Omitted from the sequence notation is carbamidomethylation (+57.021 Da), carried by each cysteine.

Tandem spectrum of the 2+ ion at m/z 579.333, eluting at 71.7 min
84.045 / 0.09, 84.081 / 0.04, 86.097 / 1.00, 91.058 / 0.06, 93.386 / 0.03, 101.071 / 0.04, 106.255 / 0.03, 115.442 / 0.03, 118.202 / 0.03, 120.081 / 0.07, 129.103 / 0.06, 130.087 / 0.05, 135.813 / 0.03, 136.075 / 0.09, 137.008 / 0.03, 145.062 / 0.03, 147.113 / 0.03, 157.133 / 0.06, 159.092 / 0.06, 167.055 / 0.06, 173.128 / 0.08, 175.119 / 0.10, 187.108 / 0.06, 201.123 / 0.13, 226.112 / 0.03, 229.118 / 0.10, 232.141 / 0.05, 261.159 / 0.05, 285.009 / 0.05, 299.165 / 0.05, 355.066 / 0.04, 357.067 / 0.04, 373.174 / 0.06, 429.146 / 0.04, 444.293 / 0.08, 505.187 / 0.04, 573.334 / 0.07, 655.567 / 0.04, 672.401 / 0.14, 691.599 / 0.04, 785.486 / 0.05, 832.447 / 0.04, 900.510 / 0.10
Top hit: SGIDIVEVLGR - 0.99
Chemical formula: C50H88N14O17 | Calculated mass: 1156.6452 Da | Intensity explained: 59% | Bonds covered: 8 of 10 | Order not shown by the fragments: S1-G2, V8-L9
Fragment ions:
- 84.05: imm E-H2O
- 86.10: imm L/I
- 145.06: b2
- 175.12: y1
- 201.12: int ID-CO
- 229.12: int ID
- 232.14: y2
- 373.17: b4
- 444.29: y4
- 573.33: y5
- 672.40: y6
- 785.49: y7
- 900.51: y8

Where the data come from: Proteins were digested with trypsin. Fragment spectra were generated by HCD and measured on Q Exactive.